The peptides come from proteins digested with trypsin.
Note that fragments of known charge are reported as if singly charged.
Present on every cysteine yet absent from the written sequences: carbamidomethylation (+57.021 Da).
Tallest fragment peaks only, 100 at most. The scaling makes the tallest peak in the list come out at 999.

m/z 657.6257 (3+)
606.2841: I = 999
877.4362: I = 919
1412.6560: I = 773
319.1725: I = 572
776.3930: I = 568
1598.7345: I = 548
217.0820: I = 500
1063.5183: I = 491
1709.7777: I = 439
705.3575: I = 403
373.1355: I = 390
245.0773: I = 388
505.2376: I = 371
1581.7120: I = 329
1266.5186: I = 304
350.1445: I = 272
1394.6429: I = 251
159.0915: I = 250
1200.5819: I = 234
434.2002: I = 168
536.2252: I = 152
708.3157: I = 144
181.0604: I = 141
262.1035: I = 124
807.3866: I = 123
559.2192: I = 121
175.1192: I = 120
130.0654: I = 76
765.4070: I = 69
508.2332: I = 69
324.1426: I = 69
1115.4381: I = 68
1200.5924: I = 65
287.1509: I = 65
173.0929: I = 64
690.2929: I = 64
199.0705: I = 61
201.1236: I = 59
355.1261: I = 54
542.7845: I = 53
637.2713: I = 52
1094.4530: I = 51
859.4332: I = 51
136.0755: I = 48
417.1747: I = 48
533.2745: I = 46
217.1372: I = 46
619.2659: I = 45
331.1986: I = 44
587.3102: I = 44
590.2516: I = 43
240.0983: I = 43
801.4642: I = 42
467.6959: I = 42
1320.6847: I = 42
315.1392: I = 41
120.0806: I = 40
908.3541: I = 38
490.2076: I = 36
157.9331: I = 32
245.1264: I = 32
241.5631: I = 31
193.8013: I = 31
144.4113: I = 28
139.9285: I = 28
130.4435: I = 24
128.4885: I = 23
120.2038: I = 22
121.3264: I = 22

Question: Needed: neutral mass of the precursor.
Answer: From (m/z − 1.00728) × 3 we get 1969.855 Da.

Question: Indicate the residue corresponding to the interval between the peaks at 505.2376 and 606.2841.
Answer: That is a gap of 101.0465, so it matches threonine (T) (residue mass 101.0477).

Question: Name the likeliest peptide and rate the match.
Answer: DEQWPDHWTAVTADGSR
Posterior probability: 99%

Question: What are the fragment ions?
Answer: 159.0915 = imm. W, 173.0929 = internal TA, 175.1192 = y1, 201.1236 = internal VT, 217.0820 = a2, 245.0773 = b2, 245.1264 = y2-NH3, 319.1725 = y3, 350.1445 = internal PDH, 355.1261 = b3-H2O, 373.1355 = b3, 417.1747 = y4-NH3, 434.2002 = y4, 505.2376 = y5, 536.2252 = internal WPDH, 559.2192 = b4, 606.2841 = y6, 637.2713 = internal PDHWT, 705.3575 = y7, 708.3157 = internal PDHWTA, 776.3930 = y8, 859.4332 = y9-H2O, 877.4362 = y9, 908.3541 = b7, 1063.5183 = y10, 1200.5819 = y11, 1266.5186 = b10, 1394.6429 = y13-H2O, 1412.6560 = y13, 1581.7120 = y14-NH3, 1598.7345 = y14, 1709.7777 = y15-NH3

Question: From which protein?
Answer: Methionine aminopeptidase (SFRICE_011993, A0A2H1VWB4, Spodoptera frugiperda), residues 337 to 353 (shared; other genes: 2).

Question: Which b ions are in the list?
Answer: b2, b3, b4, b7 and b10.

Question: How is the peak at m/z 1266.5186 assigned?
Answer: The m/z 1266.5186 peak is b10, meaning the first 10 residues (DEQWPDHWTA), charge 1+.